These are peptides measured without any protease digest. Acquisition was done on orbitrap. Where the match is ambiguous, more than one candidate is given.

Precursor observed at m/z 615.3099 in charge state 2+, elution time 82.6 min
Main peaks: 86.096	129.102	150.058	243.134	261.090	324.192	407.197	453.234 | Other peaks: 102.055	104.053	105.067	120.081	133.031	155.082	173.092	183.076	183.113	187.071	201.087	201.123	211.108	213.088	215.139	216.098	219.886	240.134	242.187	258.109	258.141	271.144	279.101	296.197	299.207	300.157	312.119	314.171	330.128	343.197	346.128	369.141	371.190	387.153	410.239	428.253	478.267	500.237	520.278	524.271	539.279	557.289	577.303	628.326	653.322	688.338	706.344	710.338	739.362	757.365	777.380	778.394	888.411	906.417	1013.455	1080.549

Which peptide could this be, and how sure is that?
(pyro)-QVIEAEGLKEM
Estimated probability: 0.99

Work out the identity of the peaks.
86.096 = imm L/I | 102.055 = imm E | 104.053 = imm M | 150.058 = y1 | 173.092 = int. EA-CO | 183.076 = int. EA-H2O | 183.113 = a2 | 187.071 = int. EG | 201.087 = int. EA | 211.108 = b2 | 215.139 = int. IE-CO | 242.187 = int. LK | 243.134 = int. IE | 258.109 = int. AEG | 261.090 = y2-H2O | 279.101 = y2 | 296.197 = a3 | 299.207 = int. GLK | 300.157 = int. EGL | 312.119 = int. EAE-H2O | 314.171 = int. IEA | 324.192 = b3 | 330.128 = int. EAE | 371.190 = int. AEGL | 387.153 = int. EAEG | 407.197 = y3 | 428.253 = int. EGLK | 453.234 = b4 | 520.278 = y4 | 524.271 = b5 | 577.303 = y5 | 653.322 = b6 | 688.338 = y6-H2O | 706.344 = y6 | 710.338 = b7 | 777.380 = y7 | 888.411 = y8-H2O | 906.417 = y8 | 1080.549 = b10

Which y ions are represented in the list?
y1, y2, y3, y4, y5, y6, y7 and y8.

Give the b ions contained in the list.
b2, b3, b4, b5, b6, b7 and b10.